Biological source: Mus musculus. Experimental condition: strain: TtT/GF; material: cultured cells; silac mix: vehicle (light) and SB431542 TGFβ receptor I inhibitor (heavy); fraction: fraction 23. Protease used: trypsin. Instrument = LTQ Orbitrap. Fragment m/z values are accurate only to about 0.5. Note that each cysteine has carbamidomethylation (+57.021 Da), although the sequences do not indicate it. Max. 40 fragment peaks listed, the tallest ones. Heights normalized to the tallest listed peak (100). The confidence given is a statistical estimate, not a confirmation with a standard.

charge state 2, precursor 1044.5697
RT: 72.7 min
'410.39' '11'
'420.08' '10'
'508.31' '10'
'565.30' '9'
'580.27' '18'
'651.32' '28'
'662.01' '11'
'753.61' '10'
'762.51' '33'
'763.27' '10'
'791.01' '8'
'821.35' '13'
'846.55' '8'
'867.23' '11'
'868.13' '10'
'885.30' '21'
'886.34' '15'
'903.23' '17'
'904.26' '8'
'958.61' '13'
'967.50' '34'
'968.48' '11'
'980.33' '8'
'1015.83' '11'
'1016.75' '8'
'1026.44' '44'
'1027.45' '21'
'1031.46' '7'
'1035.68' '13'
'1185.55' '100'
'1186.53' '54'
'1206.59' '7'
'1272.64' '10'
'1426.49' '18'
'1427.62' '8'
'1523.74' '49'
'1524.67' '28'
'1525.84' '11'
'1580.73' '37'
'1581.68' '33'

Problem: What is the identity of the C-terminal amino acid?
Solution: Arginine, symbol R.

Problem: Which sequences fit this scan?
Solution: GPPGAQGPPGSPGPLGIAGLTGAR(+6.02)
Reliability: 99%

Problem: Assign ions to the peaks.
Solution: [(1185.55, "y13"), (1186.53, "y13 M+1"), (1523.74, "y17"), (1580.73, "y18"), (967.50, "y22^2+"), (1581.68, "y18 M+1"), (762.51, "y17^2+"), (651.32, "y7"), (1524.67, "y17 M+1"), (885.30, "b11-18"), (580.27, "y6"), (1426.49, "y16"), (903.23, "b11"), (821.35, "y9"), (958.61, "y22-18^2+"), (1035.68, "parent-18^2+"), (662.01, "b8"), (1015.83, "y23^2+"), (1272.64, "y14"), (508.31, "b6"), (565.30, "b7"), (904.26, "b11 M+1"), (791.01, "y18^2+"), (1427.62, "y16 M+1"), (1031.46, "y11")]